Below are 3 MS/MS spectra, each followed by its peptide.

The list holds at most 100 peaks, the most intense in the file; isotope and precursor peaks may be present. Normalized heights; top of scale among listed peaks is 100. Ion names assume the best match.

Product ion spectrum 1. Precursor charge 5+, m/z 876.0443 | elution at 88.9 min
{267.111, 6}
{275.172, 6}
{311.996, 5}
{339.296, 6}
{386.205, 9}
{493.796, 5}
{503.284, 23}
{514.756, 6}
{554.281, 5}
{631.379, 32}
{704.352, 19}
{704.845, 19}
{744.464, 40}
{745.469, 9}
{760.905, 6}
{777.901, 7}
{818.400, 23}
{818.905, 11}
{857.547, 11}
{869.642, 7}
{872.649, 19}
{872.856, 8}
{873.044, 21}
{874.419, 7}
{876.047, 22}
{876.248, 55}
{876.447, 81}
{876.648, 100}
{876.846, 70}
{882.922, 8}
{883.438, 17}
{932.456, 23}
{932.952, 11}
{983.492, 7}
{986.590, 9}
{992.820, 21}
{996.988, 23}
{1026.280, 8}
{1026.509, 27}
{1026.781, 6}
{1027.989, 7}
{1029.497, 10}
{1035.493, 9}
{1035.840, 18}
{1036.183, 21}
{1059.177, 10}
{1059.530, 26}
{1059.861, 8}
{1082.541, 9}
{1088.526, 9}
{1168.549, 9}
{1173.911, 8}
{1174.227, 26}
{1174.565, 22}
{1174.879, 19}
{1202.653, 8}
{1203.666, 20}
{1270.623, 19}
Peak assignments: y2 275.172; y4 503.284; y5 631.379; y6 744.464; y7 857.547; y8 986.590; y8²⁺ 493.796; y10 1202.653; b9²⁺ 514.756; b11 1270.623; b12²⁺ 704.352; b13²⁺ 760.905; b14²⁺ 818.400; b15²⁺ 882.922; b16²⁺ 932.456; b30³⁺ 1173.911; y3-H2O 386.205; b15-NH3²⁺ 874.419; precursor-NH3⁵⁺ 872.649; precursor⁵⁺ 876.047; internal EH 267.111; y6 13C 745.469; b14²⁺ 13C 818.905; precursor-NH3⁵⁺ 13C 872.856; precursor⁵⁺ 13C 876.248; precursor⁵⁺ 13C2 876.447; precursor⁵⁺ 13C3 876.648; b16²⁺ 13C 932.952
Proposed sequence: KGEKEQQEAIEHIDEVQNEIDRLNEQASEEILKVEQK, 0.90
Observed mass: 4375.185 Da; Order taken from the database: K1-A9, I10-E11, Q17-A27, S28-E29, V34-E35, Q36-K37

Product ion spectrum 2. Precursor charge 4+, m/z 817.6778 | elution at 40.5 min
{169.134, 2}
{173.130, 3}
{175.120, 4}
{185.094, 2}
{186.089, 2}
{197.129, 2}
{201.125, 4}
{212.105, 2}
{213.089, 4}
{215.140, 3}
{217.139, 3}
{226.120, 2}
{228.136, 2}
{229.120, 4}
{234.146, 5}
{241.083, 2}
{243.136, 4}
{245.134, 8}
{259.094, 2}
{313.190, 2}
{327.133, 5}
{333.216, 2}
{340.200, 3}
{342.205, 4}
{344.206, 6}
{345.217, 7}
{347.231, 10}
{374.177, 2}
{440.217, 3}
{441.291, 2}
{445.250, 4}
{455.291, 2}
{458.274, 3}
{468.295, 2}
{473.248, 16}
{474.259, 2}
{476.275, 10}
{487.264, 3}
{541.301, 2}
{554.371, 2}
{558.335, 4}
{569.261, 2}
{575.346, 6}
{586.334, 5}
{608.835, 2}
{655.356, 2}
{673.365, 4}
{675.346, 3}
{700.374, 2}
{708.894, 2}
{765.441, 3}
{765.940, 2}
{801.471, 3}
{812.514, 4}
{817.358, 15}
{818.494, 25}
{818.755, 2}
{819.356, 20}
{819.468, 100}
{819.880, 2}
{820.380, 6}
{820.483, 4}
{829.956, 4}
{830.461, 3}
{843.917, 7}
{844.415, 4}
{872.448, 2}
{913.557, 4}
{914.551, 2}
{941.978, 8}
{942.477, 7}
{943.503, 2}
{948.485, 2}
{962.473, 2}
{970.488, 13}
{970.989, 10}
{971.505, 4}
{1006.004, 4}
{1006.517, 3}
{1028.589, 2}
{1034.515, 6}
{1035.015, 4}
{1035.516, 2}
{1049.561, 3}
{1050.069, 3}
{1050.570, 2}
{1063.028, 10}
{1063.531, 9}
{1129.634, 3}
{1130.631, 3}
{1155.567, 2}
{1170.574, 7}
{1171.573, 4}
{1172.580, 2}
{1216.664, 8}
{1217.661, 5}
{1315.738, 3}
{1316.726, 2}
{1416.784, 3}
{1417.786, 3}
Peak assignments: y3 345.217; y7 812.514; y8 913.557; y9 1028.589; y10 1129.634; y11 1216.664; y11²⁺ 608.835; y12 1315.738; y13 1416.784; y13²⁺ 708.894; y14²⁺ 765.441; y15²⁺ 829.956; y19²⁺ 1049.561; b4 441.291; b5 554.371; b6²⁺ 342.205; b11 1170.574; y13-NH3²⁺ 700.374; y14²⁺ 13C 765.940; y15²⁺ 13C 830.461; y19²⁺ 13C 1050.069; y19²⁺ 13C2 1050.570; y10 13C 1130.631; b11 13C 1171.573; b11 13C2 1172.580; y11 13C 1217.661; y13 13C 1417.786
Proposed sequence: LKQAIEEEGGDPDNIELTVSTDTPNKKPTK, 0.99
Observed mass: 3266.682 Da; Order taken from the database: L1-A4, E7-D11, P12-I15, P24-K27, P28-K30

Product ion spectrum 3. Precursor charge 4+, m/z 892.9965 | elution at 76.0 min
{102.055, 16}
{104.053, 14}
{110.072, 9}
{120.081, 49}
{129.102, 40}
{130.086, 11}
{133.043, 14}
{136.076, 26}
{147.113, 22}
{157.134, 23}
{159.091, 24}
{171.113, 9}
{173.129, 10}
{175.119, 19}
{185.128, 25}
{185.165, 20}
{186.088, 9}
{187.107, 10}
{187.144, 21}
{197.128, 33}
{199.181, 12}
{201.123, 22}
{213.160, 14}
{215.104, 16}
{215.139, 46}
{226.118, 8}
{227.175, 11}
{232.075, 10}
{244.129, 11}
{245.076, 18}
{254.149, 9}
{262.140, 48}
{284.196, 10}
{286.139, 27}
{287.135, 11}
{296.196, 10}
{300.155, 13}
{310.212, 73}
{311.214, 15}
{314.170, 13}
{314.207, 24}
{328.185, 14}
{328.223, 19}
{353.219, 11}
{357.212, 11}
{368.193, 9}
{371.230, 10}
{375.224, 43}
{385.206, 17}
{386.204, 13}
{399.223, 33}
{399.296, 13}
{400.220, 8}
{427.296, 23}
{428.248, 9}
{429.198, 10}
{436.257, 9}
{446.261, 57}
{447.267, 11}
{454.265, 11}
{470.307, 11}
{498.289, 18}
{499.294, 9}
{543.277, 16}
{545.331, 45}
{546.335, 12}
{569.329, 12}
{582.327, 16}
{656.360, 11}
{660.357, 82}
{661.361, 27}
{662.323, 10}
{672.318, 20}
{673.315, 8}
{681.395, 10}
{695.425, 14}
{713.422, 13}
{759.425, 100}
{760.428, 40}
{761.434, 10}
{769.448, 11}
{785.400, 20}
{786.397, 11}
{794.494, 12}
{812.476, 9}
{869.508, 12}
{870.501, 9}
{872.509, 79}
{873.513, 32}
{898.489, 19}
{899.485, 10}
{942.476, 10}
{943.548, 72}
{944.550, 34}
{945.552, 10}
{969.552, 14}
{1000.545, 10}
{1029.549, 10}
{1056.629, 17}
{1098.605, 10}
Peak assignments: y1 147.113; y2 262.140; y3 375.224; y4 446.261; y5 545.331; y6 660.357; y7 759.425; y8 872.509; y9 943.548; y10 1056.629; b2 215.139; b3 328.223; b4 427.296; b8 713.422; b10 869.508; b11 1000.545; y1-H2O 129.102; y1-NH3 130.086; y2-H2O 244.129; y3-H2O 357.212; y4-H2O 428.248; b2-H2O 197.128; b3-H2O 310.212; a2 187.144; a4 399.296; internal AI-CO 157.134; internal AV 171.113; internal IS-CO 173.129; internal AI 185.128; internal IV-CO 185.165; internal VD-CO 187.107; internal IL-CO 199.181; internal IS 201.123; internal IV 213.160; internal VD 215.104; internal IL 227.175; internal AC[Carbamidomethyl] 232.075; internal DE 245.076; internal ALV 284.196; internal DVA 286.139; internal GTGA 287.135; internal TIV-H2O 296.196; internal DLA 300.155; internal ELA 314.170; internal TIV 314.207; internal LVD 328.185; internal TIVG 371.230; internal VDVA 385.206; internal ALVD 399.223; internal LADE 429.198; Imm-E 102.055; Imm-M 104.053; Imm-C(cam) 133.043; b3-H2O 13C 311.214; y4 13C 447.267; y5 13C 546.335; y6 13C 661.361; y7 13C 760.428; y7 13C2 761.434; y8 13C 873.513; y9 13C 944.550; y9 13C2 945.552
Proposed sequence: ITIVGTGAVGMAC[Carbamidomethyl]AISILLKDLADELALVDVALDK, 0.99
Observed mass: 3567.957 Da; Order taken from the database: I1-T2, G5-A8, V9-G10, A12-E25

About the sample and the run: Organism(s): Homo sapiens. The proteins were cleaved with trypsin. Fragmentation method: HCD.